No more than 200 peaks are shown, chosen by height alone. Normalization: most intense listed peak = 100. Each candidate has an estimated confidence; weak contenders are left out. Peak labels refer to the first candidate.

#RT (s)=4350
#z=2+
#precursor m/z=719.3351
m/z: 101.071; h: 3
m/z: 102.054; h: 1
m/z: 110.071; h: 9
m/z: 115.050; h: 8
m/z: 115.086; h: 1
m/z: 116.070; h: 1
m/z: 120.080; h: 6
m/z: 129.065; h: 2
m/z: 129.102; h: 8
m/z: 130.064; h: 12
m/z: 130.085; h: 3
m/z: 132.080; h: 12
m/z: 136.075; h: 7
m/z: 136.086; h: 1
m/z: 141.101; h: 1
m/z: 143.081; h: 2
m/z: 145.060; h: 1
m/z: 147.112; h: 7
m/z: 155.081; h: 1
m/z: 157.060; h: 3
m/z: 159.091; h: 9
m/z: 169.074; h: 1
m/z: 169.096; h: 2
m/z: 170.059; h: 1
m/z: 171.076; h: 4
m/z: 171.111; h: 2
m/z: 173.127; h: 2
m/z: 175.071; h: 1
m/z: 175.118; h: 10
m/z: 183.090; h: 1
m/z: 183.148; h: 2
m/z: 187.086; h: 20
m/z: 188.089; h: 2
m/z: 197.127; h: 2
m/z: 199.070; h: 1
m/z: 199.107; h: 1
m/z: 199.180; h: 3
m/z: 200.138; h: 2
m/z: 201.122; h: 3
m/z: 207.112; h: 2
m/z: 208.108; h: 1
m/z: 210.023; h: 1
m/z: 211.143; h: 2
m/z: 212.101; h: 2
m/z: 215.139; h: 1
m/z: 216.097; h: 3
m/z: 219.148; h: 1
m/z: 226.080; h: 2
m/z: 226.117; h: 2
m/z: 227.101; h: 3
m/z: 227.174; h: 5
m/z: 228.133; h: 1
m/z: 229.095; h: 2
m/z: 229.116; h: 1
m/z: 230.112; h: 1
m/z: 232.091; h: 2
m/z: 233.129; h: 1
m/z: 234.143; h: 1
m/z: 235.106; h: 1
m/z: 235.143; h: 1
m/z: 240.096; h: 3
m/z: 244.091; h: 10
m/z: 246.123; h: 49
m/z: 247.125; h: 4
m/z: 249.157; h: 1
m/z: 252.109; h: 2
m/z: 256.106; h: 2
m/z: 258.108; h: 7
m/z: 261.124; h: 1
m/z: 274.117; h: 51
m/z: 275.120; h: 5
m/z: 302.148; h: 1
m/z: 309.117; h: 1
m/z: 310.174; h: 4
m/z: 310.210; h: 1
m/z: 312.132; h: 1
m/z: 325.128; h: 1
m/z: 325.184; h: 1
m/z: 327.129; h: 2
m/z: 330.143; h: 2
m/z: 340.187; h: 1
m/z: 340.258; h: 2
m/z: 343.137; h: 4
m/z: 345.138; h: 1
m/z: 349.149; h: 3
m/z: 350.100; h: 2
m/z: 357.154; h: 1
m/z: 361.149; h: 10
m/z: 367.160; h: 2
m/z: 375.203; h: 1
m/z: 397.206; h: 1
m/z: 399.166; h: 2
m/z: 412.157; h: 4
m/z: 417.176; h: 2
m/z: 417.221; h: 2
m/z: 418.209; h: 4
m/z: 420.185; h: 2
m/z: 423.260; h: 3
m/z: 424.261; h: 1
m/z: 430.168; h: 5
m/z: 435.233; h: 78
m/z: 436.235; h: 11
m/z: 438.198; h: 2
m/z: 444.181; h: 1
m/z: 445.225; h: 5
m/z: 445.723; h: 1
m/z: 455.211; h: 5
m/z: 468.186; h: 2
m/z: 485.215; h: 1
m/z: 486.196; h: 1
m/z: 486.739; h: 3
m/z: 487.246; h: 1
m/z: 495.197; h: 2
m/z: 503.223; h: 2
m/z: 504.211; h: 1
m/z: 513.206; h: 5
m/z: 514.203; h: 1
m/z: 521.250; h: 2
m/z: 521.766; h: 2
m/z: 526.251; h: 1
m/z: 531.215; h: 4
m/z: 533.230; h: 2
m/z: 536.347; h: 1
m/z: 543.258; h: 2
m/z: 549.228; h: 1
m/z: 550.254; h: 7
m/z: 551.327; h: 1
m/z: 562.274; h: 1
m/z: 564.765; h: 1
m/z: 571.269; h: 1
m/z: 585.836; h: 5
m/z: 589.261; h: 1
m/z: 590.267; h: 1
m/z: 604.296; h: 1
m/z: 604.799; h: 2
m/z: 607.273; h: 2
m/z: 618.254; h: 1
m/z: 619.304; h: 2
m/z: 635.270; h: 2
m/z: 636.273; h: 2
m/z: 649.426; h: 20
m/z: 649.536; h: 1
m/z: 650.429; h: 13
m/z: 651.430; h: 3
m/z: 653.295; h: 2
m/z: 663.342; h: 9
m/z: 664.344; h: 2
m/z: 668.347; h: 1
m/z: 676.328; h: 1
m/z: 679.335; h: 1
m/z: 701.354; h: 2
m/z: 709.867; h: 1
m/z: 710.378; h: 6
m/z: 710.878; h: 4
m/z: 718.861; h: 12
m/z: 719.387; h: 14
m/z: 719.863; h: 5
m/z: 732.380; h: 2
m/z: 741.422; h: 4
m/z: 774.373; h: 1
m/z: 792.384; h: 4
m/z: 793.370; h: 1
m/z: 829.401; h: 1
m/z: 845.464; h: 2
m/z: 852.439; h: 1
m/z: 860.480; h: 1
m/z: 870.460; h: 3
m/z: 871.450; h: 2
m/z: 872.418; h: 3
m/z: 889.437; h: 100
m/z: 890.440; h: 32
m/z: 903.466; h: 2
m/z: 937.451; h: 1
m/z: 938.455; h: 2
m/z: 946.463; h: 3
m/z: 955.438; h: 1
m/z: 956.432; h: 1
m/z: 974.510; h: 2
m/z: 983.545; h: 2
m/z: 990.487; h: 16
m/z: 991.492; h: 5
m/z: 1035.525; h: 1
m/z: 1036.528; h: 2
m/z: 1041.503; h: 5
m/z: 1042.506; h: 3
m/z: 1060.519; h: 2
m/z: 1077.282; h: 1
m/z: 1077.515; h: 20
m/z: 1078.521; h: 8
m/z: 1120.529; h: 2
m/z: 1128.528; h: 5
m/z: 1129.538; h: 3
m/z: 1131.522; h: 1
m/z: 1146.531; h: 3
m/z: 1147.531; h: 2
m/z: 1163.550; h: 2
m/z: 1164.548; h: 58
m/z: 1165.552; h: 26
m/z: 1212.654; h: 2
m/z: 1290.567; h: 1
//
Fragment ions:
y1 +R	175.118
y3 +PY	435.233
y4 +D	550.254
y5 +L	663.342
y6 +E	792.384
y7 +P	889.437
y7^2+	445.225
y8 +T	990.487
y9 +S	1077.515
y10 +S	1164.548
b2 +SW	274.117
b3 +S	361.149
b5 +ST	549.228
y3-18	417.221
y3-17	418.209
y4-17	533.230
y6-18	774.373
y7-17	872.418
y8-18^2+	486.739
y10-18	1146.531
b2-18	256.106
b3-18	343.137
b4-18	430.168
b5-18	531.215
a2	246.123
int SS-18	157.060
int TP-28	171.111
int SS	175.071
int TP	199.107
int LD-28	201.122
int PE	227.101
int LD	229.116
int PY-28	233.129
int PY	261.124
int PEL	340.187
int PELD	455.211
imm E	102.054
imm Y	136.075
imm W	159.091
a2 isotope	247.125
b2 isotope	275.120
y3 isotope	436.235
y7^2+ isotope	445.723
y5 isotope	664.344
y7 isotope	890.440
y8 isotope	991.492
y9 isotope	1078.521
y10-18 isotope	1147.531
y10 isotope	1165.552
ID: SWSSTPELDPYR
Probability correct: 99%
Modified residues: none
Chemical formula: C64H92N16O22
Precursor error: -1.1 ppm
Share of listed intensity explained: 59%
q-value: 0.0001
Taxon: Vibrio cholerae
Stretches of unproven order: S1-W2, P10-Y11

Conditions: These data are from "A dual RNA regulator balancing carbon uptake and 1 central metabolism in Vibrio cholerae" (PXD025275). Sample: Vibrio cholerae O1 biovar El Tor str. N16961. Sample conditions: material: cell lysate immunoprecipitate; genotype: wild type with empty vector control; treatment: anti-FLAG pull-down; medium: LB; time: mid-log phase. Digestion: trypsin. Spectra from Q Exactive Plus, fragmentation method HCD.